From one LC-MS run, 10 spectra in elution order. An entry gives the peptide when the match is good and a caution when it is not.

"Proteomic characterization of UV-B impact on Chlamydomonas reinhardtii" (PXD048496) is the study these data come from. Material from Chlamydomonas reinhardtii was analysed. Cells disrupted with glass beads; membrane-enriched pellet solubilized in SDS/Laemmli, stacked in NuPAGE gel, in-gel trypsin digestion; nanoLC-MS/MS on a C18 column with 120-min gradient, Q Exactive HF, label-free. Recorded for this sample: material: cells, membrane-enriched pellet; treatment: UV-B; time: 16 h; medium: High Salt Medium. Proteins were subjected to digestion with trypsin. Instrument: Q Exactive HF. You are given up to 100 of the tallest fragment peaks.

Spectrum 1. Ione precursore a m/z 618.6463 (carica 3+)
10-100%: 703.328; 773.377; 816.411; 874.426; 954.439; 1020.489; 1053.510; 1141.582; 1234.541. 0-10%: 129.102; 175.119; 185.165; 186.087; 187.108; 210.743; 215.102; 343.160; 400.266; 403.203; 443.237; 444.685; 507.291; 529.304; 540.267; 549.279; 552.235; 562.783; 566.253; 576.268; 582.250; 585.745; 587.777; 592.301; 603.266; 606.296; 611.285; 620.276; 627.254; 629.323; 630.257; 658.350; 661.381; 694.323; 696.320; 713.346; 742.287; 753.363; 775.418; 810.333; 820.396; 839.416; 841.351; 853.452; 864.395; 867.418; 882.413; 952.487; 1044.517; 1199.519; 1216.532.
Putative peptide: [Formyl]-KGEQELPGLTDEEKPR
Conf.: moderate, 75%
Labelled peaks:
y10 1141.58
y7 874.43
y6 773.38
b8 867.42
y5 658.35
y4 529.30
b6 713.35
y1 175.12
b6-17 696.32
b5-18 582.25
y10-17^2 562.78
a1 129.10
y3 400.27
b3 343.16

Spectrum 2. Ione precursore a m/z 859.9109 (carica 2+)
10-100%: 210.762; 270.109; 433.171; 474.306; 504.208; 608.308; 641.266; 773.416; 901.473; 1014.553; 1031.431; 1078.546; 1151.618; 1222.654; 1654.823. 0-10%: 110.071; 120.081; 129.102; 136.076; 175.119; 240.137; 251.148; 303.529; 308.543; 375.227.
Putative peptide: [Formyl]-SPGYAHLQM[Oxidation]TDVISR
Conf.: weak, 40%
Labelled peaks:
y10-64 1151.62
y8-64 901.47
y9-64 1014.55
y11-64 1222.65
y9 1078.55
b6 641.27
y7-64 773.42
y4 474.31
b4 433.17
b5 504.21
y10^2 608.31
b3 270.11
y1 175.12
imm. Y 136.08
imm. H 110.07

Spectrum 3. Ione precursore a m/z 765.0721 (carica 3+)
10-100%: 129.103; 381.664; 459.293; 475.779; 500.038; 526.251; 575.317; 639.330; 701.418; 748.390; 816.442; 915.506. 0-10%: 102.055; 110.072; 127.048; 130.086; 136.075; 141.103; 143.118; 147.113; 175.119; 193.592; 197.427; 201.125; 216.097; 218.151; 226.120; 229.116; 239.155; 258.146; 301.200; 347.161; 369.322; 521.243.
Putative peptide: IM[Oxidation]IHQPLGGASGQAVDIEIQAK at M+1
Conf.: strong, 90%
Molecular formula: C99H166N28O32S; Bond coverage: 7 of 21; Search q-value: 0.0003; Taxon: Chlamydomonas reinhardtii
Labelled peaks:
y7 816.44
y8 915.51
b5 639.33
y6 701.42
y4 459.29
y1-18 129.10
int. QP 226.12
int. DI 229.12
y1 147.11
y2 218.15
y2-17 201.13
int. GAS 216.10
imm. H 110.07
y1-17 130.09
imm. E 102.06

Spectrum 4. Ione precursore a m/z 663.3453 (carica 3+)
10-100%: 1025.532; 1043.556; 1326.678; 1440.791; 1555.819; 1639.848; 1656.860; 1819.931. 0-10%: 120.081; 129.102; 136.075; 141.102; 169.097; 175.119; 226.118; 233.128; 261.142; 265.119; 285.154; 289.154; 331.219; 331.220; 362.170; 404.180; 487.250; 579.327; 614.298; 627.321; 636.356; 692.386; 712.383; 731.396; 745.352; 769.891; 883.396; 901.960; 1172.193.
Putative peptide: APYTN[Deamidated]GLNLPAIGSATDRR
Conf.: strong, 85%
Molecular formula: C85H138N26O29; Precursor mass error: +0.9 ppm; Bond coverage: 8 of 18; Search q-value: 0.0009; Taxon: Chlamydomonas reinhardtii
Labelled peaks:
y14 1440.79
y16 1656.86
y17 1819.93
y15 1555.82
y10 1043.56
y16-17 1639.85
y13^2 692.39
y17-17^2 901.96
y7-17 745.35
b2 169.10
y14-17^2 712.38
imm. Y 136.08
y1 175.12
a2 141.10
y2 331.22
int. PYT 362.17
int. GLN 285.15
int. YT 265.12

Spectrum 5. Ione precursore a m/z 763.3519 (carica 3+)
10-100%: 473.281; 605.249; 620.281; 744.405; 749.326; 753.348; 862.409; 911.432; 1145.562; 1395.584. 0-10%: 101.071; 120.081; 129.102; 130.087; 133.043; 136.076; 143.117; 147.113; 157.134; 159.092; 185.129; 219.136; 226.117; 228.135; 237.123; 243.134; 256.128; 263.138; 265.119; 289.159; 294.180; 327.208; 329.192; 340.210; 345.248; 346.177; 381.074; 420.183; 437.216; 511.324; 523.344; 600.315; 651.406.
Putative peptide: DALHPTEFC[Carbamidomethyl]QNLLEQM[Dioxidation]GPR
Conf.: weak, 40%
Labelled peaks:
y7 862.41
y6 749.33
b8 911.43
y5 620.28
b4 437.22
imm. F 120.08
y3 329.19
int. NL 228.14
int. AL 185.13
int. AL-28 157.13
int. LE 243.13
imm. C(cam) 133.04
imm. Q 101.07

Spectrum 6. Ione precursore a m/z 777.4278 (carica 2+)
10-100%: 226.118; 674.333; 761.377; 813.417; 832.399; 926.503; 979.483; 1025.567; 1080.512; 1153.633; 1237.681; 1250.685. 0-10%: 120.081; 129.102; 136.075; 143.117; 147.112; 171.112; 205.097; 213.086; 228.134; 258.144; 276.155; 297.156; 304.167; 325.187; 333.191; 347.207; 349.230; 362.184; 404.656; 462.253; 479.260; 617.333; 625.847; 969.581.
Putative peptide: FGVPQVIND[Dehydrated]GVSIAR
Conf.: very weak, 25%
Could also be: FGVPQVINDGVS[Dehydrated]IAR (very weak, 10%)
The fragments leave the site open.
Labelled peaks, taking the likeliest candidate:
y10 1025.57
y9 926.50
y12 1250.69
y8 813.42
y11 1153.63
int. PQ 226.12
y12^2 625.85
int. VPQ 325.19
y12-17^2 617.33
int. QV 228.13
imm. F 120.08
b3 304.17
b2 205.10

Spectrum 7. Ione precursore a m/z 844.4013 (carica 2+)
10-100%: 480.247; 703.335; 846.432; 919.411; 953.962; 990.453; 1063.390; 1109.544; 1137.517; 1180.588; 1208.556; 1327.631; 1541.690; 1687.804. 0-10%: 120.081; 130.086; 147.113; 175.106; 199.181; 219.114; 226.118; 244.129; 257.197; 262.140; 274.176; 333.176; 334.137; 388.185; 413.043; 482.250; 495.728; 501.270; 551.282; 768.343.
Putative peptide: [Formyl]-RLEFETDAFAFADK
Conf.: weak, 55%
Labelled peaks:
b10 1208.56
prec 1687.80
b8 990.45
b7 919.41
b13 1541.69
b9 1137.52
b5 703.34
y4 480.25
y3 333.18
imm. F 120.08
y5 551.28
y2 262.14
b8^2 495.73
int. DAF 334.14
y1 147.11
y2-18 244.13
int. AF 219.11
y1-17 130.09

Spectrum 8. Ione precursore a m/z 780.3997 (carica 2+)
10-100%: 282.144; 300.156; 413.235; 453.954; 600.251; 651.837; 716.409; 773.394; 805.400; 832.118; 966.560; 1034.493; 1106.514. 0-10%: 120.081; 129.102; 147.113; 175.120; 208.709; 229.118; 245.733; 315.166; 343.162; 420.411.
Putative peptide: [Formyl]-LSALIM[Oxidation]NPVVESDK
Conf.: very weak, 35%
Labelled peaks:
y9 1034.49
y7 773.39
b3 300.16
b4 413.24
b3-18 282.14
b2 229.12
y1 147.11
y1-18 129.10

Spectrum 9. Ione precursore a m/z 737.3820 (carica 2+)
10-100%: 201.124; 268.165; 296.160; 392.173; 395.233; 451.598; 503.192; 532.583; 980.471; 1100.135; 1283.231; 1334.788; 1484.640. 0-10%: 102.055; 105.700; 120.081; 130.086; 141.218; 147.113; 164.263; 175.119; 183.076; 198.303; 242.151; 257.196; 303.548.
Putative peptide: [Formyl]-GPLVVFANDEGISK
Conf.: weak, 40%
Labelled peaks:
y9 980.47
b3 296.16
b4 395.23
a3 268.17
b2 183.08
imm. F 120.08
y1 147.11
y1-17 130.09
imm. E 102.06

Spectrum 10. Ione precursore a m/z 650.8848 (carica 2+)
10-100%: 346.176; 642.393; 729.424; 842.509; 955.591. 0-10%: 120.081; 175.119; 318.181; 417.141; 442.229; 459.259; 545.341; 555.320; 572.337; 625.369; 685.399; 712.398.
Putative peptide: [Formyl]-GLFIISPTGVLR
Conf.: strong, 85%
Molecular formula: C61H101N15O16; Precursor mass error: -0.0 ppm; Bond coverage: 6 of 11; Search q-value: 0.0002; Taxon: Chlamydomonas reinhardtii
Labelled peaks:
y8 842.51
y7 729.42
y9 955.59
y6 642.39
b3 346.18
imm. F 120.08
b4 459.26
y7-17 712.40
a3 318.18
y6-17 625.37
y1 175.12
y5 545.34